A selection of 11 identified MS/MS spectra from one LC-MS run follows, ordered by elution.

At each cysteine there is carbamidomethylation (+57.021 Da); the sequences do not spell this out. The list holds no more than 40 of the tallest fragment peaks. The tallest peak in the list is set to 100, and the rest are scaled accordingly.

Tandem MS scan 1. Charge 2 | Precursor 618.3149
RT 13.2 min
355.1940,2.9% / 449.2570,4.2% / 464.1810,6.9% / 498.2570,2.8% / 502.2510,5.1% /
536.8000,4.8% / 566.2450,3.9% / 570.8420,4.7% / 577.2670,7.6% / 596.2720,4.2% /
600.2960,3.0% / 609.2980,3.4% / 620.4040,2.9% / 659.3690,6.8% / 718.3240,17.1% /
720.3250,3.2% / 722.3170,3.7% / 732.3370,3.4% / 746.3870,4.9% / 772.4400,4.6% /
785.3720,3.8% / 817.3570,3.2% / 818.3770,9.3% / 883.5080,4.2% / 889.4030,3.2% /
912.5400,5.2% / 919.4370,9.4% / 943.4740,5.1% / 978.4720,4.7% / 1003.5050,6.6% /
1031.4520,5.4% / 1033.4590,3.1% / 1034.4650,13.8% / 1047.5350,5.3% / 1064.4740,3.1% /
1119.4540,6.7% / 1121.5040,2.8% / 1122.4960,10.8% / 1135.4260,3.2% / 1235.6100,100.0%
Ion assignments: 659.3690 [y7+], 772.4400 [y8+], 464.1810 [b4+], 577.2670 [b5+], 818.3770 [b8+], 889.4030 [b9+]
Hits:
1. (pyro)-QHSQIGSPAISK | 90%
Precursor mass error: -12.4 ppm; Backbone bonds with an ion: 4 of 11; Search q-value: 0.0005; Protein match: Uncharacterized protein (PDIGIT_LOCUS11549, A0A9W4XUS0); Species: Periconia digitata; Measured neutral mass: 1234.615 Da

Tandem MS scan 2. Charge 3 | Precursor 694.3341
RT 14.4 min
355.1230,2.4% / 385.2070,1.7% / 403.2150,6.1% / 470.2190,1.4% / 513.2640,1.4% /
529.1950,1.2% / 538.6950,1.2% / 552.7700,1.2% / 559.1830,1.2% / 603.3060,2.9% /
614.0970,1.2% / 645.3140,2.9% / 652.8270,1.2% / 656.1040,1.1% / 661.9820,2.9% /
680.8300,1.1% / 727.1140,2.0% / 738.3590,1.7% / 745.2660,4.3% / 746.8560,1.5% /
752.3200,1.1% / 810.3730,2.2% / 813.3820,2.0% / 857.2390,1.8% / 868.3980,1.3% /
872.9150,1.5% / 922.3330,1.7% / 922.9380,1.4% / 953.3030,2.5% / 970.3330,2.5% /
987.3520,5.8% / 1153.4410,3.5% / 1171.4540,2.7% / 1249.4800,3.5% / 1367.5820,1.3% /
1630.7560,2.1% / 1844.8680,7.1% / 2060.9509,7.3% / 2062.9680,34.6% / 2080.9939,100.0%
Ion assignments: 1844.8680 [y17+], 922.9380 [y17++], 552.7700 [b10++], 652.8270 [b12++], 810.3730 [b15++], 2080.9939 [precursor+]
Hits:
1. VHTLSTNDHVTVEADSEVK | 90%
Precursor mass error: -12.9 ppm; Backbone bonds with an ion: 4 of 18; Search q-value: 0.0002; Protein match: Inhibitor I9 domain-containing protein (PDIGIT_LOCUS7135, A0A9W4UDA6); Species: Periconia digitata; Measured neutral mass: 2079.980 Da

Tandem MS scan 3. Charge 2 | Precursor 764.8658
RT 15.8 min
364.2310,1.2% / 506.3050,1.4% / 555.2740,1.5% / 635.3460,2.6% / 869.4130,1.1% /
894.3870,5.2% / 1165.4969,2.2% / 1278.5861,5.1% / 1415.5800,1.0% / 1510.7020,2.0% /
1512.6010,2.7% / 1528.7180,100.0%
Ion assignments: 894.3870 [y8+], 1165.4969 [y11+], 1278.5861 [y12+], 364.2310 [b3+], 506.3050 [b5+], 635.3460 [b6+], 1528.7180 [precursor+]
Hits:
1. HILAAEPSTMDDTK | 90%
Precursor mass error: -4.5 ppm; Backbone bonds with an ion: 4 of 13; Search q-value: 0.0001; Protein match: Ino eighty subunit 1 (PDIGIT_LOCUS14965, A0A9W4XV23); Species: Periconia digitata; Measured neutral mass: 1527.717 Da

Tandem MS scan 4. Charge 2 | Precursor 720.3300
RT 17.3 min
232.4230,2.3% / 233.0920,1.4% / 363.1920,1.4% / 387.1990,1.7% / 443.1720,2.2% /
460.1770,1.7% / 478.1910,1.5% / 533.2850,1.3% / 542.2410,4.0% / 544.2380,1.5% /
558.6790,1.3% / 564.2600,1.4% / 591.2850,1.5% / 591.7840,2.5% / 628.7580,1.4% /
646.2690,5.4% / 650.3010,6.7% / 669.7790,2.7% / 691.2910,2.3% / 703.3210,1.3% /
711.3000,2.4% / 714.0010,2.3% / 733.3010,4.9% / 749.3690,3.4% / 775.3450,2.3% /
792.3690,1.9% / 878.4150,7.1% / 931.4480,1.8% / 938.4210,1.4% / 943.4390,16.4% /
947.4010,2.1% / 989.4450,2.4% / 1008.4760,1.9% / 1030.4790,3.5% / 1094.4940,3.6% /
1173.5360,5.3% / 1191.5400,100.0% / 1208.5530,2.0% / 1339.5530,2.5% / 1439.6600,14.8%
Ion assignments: 650.3010 [y6+], 749.3690 [y7+], 878.4150 [y8+], 1094.4940 [y10+], 1191.5400 [y11+], 691.2910 [b6+], 989.4450 [y9-H2O+], 1173.5360 [y11-H2O+], 544.2380 [b5-H2O+], 1439.6600 [precursor+], 443.1720 [int PSEE], 542.2410 [int PSEEV]
Hits:
1. TFPSEEVSSTEAR | 90%
Precursor mass error: -8.4 ppm; Backbone bonds with an ion: 5 of 12; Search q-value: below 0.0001; Protein match: Eukaryotic translation initiation factor 3 subunit M (PDIGIT_LOCUS14988, A0A9W4UWS2); Species: Periconia digitata; Measured neutral mass: 1438.645 Da
Likely interfering peptide: SGYTSPLSGSDPDR, 2+, precursor 719.82. Ions: 387.1990 [y3+], 733.3010 [y7+], 943.4390 [y9+], 1030.4790 [y10+]

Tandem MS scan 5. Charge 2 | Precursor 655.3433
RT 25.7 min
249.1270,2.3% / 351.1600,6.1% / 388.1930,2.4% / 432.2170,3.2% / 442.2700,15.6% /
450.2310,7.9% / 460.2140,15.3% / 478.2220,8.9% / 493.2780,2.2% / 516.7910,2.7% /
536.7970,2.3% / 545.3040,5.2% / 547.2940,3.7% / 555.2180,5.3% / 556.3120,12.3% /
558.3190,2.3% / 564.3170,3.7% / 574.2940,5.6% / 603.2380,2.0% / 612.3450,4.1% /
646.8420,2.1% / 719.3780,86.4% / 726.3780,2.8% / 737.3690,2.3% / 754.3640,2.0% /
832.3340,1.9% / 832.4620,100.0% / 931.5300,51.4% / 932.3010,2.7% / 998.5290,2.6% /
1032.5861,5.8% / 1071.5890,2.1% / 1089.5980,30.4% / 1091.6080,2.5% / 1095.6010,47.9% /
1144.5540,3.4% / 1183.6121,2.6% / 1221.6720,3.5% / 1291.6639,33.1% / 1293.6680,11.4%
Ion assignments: 442.2700 [y4+], 556.3120 [y5+], 719.3780 [y6+], 832.4620 [y7+], 931.5300 [y8+], 1032.5861 [y9+], 516.7910 [y9++], 1089.5980 [y10+], 545.3040 [y10++], 478.2220 [b5+], 754.3640 [b7+], 1071.5890 [y10-H2O+], 536.7970 [y10-NH3++], 460.2140 [b5-H2O+], 450.2310 [a5+], 726.3780 [a7+], 646.8420 [precursor-NH3++]
Hits:
1. GYGTVLYNPAVR | 99%
Precursor mass error: -8.1 ppm; Backbone bonds with an ion: 7 of 11; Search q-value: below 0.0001; Protein match: K Homology domain-containing protein (PDIGIT_LOCUS6228, A0A9W4UE15); Species: Periconia digitata; Measured neutral mass: 1308.672 Da

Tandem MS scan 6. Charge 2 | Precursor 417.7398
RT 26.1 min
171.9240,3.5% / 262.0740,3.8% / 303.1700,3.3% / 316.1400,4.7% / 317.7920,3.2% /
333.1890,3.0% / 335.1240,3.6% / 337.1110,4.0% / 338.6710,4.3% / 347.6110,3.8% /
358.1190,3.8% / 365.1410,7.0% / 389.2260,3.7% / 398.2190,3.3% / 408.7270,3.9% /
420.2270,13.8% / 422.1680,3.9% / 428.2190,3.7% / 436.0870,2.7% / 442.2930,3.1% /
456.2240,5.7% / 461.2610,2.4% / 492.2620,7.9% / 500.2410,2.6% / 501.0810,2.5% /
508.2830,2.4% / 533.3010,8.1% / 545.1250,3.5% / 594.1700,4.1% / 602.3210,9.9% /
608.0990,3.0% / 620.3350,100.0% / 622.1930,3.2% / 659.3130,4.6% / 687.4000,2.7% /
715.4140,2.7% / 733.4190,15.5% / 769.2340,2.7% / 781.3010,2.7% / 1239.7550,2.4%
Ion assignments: 333.1890 [y2+], 533.3010 [y4+], 620.3350 [y5+], 733.4190 [y6+], 602.3210 [y5-H2O+], 715.4140 [y6-H2O+], 408.7270 [precursor-H2O++]
Hits:
1. TLSLSWK | 99%
Precursor mass error: +0.4 ppm; Backbone bonds with an ion: 4 of 6; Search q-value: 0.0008; Protein match: MGS-like domain-containing protein (PDIGIT_LOCUS3977, A0A9W4U7X1); Species: Periconia digitata; Measured neutral mass: 833.465 Da

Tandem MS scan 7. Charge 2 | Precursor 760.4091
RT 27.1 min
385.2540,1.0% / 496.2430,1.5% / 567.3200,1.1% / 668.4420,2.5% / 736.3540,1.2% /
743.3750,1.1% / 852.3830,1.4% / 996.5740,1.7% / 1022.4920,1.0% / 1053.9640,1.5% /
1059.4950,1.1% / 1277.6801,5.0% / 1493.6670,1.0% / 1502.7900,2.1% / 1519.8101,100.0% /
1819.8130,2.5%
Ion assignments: 385.2540 [y3+], 668.4420 [y6+], 996.5740 [y9+], 567.3200 [y10++], 1277.6801 [y12+], 852.3830 [b8+], 1022.4920 [b10+], 1519.8101 [precursor+]
Hits:
1. IEGSHDNVIGLPLR | 90%
Precursor mass error: -7.8 ppm; Backbone bonds with an ion: 6 of 13; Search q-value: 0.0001; Protein match: Maf-like protein (PDIGIT_LOCUS12406, A0A9W4UPU0); Species: Periconia digitata; Measured neutral mass: 1518.804 Da

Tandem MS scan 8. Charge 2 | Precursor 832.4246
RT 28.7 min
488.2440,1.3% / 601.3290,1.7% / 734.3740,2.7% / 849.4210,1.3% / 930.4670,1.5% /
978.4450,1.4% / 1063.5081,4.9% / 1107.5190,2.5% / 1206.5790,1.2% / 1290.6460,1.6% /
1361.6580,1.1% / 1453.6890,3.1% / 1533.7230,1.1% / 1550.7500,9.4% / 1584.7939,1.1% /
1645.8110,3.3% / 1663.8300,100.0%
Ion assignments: 734.3740 [y6+], 1063.5081 [y9+], 1290.6460 [y11+], 1453.6890 [y12+], 1550.7500 [y13+], 488.2440 [b4+], 601.3290 [b5+], 930.4670 [b8+], 1533.7230 [y13-NH3+], 1663.8300 [precursor+]
Hits:
1. LPYNLSQNPYEVAR | 90%
Precursor mass error: -1.2 ppm; Backbone bonds with an ion: 6 of 13; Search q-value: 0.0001; Protein match: Phospholipase A-2-activating protein (PDIGIT_LOCUS3221, A0A9W4XFV3); Species: Periconia digitata; Measured neutral mass: 1662.835 Da

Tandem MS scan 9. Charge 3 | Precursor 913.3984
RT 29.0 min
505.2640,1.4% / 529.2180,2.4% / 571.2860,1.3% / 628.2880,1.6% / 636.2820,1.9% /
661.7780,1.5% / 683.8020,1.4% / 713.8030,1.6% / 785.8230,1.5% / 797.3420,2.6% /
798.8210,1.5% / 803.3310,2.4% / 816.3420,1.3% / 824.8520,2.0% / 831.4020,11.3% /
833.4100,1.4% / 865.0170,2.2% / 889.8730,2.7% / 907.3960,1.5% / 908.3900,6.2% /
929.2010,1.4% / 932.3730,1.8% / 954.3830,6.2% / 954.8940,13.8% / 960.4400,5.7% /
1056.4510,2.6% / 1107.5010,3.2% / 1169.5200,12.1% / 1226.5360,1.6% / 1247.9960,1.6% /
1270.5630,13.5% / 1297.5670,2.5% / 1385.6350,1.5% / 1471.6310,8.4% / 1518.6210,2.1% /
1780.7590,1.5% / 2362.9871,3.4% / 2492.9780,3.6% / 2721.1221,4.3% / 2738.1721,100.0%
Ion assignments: 831.4020 [y7+], 960.4400 [y8+], 1107.5010 [y9+], 1056.4510 [b10+], 1169.5200 [b11+], 1270.5630 [b12+], 1471.6310 [b14+], 816.3420 [b15++], 889.8730 [b16++], 954.3830 [b17++], 2492.9780 [b22+], 683.8020 [b13-H2O++], 907.3960 [precursor-H2O+++], 2738.1721 [precursor+]
Hits:
1. ASHEANSVMEITNSCFEPDNQMVK | 90%
Precursor mass error: -1.8 ppm; Backbone bonds with an ion: 8 of 23; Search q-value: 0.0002; Protein match: Tubulin alpha chain (PDIGIT_LOCUS4199, A0A9W4XSH8); Species: Periconia digitata; Measured neutral mass: 2737.173 Da

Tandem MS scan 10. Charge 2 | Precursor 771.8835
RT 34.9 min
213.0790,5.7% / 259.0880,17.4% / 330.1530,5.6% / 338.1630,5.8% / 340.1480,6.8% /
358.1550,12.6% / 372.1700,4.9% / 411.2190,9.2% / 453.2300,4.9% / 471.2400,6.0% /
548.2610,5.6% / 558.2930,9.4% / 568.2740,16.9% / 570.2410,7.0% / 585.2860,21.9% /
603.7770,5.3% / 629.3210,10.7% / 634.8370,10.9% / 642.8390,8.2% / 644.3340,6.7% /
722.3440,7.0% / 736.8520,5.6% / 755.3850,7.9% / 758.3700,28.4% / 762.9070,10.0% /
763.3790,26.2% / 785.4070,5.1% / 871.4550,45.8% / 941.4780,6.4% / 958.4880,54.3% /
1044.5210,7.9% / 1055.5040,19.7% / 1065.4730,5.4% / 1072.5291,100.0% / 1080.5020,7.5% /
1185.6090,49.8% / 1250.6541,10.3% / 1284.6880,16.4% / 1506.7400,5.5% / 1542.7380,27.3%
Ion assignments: 411.2190 [y3+], 558.2930 [y4+], 629.3210 [y5+], 758.3700 [y6+], 871.4550 [y7+], 958.4880 [y8+], 1072.5291 [y9+], 1185.6090 [y10+], 1284.6880 [y11+], 642.8390 [y11++], 259.0880 [b2+], 358.1550 [b3+], 471.2400 [b4+], 585.2860 [b5+], 785.4070 [b7+], 941.4780 [y8-NH3+], 1055.5040 [y9-NH3+], 340.1480 [b3-H2O+], 453.2300 [b4-H2O+], 763.3790 [precursor-NH3++]
Hits:
1. EEVLNSLEAFTYK | 99%
Precursor mass error: -5.8 ppm; Backbone bonds with an ion: 9 of 12; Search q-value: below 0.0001; Protein match: Uncharacterized protein (PDIGIT_LOCUS9452, A0A9W4UIK0); Species: Periconia digitata; Measured neutral mass: 1541.752 Da

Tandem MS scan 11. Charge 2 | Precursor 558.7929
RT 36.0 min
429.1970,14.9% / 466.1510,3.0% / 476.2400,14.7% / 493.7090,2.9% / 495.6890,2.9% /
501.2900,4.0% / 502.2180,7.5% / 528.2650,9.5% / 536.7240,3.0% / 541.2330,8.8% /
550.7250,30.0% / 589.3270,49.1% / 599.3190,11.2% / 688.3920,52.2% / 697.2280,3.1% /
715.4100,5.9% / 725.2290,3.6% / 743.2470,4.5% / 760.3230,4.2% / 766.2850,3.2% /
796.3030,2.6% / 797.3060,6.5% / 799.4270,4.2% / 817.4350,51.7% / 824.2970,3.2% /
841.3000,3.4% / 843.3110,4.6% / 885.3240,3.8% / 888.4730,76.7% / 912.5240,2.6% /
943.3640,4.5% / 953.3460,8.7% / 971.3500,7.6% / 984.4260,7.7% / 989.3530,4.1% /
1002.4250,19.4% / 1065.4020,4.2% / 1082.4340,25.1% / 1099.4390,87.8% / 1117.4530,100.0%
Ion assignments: 476.2400 [y4+], 589.3270 [y5+], 688.3920 [y6+], 817.4350 [y7+], 888.4730 [y8+], 501.2900 [y9++], 429.1970 [b4+], 528.2650 [b5+], 799.4270 [y7-H2O+]
Hits:
1. DLAEVLDSVR | 99%
Precursor mass error: -9.8 ppm; Backbone bonds with an ion: 6 of 9; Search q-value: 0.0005; Protein match: NEDD8-activating enzyme E1 regulatory subunit (PDIGIT_LOCUS5538, A0A9W4UA82); Species: Periconia digitata; Measured neutral mass: 1115.571 Da

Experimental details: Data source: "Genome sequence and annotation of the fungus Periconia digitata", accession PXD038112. Sample: Periconia digitata. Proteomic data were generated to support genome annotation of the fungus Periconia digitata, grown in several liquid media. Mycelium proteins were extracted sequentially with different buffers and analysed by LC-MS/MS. Mycelium ground in liquid nitrogen, sequential Tris/NaCl/urea/guanidine extraction, reduction, alkylation, trypsin digestion, C18 cleanup; nanoUHPLC timsTOF Pro PASEF DDA, Aurora C18 column, 57 min gradient. Sample conditions: strain: Y3 (CNCM I-4278); material: mycelium. Digestion enzyme: trypsin. The instrument was timsTOF Pro.